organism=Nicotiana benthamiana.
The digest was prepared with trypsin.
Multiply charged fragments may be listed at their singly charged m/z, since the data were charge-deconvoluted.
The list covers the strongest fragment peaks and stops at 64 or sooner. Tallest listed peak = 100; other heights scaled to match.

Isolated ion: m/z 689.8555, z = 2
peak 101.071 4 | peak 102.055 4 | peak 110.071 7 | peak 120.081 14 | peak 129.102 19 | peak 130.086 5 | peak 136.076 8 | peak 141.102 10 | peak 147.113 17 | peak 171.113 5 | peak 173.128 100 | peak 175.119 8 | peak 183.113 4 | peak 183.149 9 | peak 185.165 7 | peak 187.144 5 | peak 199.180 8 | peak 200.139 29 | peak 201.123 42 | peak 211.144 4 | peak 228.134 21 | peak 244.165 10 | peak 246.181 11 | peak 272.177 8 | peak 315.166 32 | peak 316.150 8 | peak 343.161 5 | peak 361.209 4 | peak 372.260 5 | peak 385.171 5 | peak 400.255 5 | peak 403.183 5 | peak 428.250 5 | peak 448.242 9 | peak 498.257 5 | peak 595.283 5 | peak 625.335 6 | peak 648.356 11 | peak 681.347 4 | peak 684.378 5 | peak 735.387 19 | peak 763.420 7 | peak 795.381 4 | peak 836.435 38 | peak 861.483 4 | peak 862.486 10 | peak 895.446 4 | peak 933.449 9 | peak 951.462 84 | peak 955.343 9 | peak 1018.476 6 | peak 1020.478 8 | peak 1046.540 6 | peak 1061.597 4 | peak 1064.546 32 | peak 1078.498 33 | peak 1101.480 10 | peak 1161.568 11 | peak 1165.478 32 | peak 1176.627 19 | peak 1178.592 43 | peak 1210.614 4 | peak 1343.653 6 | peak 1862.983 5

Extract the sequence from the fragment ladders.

Precursor m/z 689.8555 at 2+ works out to 1377.696 Da neutral mass.

From a start of water plus a proton (19.018), the y ions read from the C-terminal end:
y1 147.113: +128.095 = K
y2 246.181: +99.068 = V
y3 361.209: +115.028 = D
y4 448.242: +87.033 = S
y6 648.356: +200.114 = tentatively L/I + S, or T + V, order unknown
y7 735.387: +87.031 = S
y8 836.435: +101.048 = T
y9 951.462: +115.027 = D
y10 1064.546: +113.084 = L/I
y11 1178.592: +114.046 = N
Gap from the last y ion to MH+: 200.11 = tentatively L/I + S, or T + V, order unknown

b fragments, read from the N-terminus, starting with one proton (1.007):
b2 201.123: +200.116 = tentatively L/I + S, or T + V, order unknown
b3 315.166: +114.043 = N
b4 428.250: +113.084 = L/I

What the steps support is [200.116]NLDTS[200.114]SDVK; they leave the rest open. Any L could be I.

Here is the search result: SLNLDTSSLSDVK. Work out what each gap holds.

SL weighs 200.116, for the gap of 200.116.
SL weighs 200.116, for the gap of 200.114.
Peptide mass: 1377.699 Da (calculated).

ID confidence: 0.99
Assignments: 173.128 = a2, 951.462 = y9, 1178.592 = y11, 201.123 = b2, 836.435 = y8, 315.166 = b3, 1064.546 = y10, 200.139 = int LN-CO, 228.134 = int LN, 735.387 = y7, 129.102 = y1-H2O, 147.113 = y1, 1161.568 = y11-NH3, 246.181 = y2, 648.356 = y6, 933.449 = y9-H2O, 448.242 = y4, 316.150 = int LSD, 1046.540 = y10-H2O, 403.183 = int SLSD, 428.250 = b4, 130.086 = y1-NH3, 343.161 = int NLD, 400.255 = a4, 361.209 = y3, 681.347 = p-NH3^2, 183.113 = b2-H2O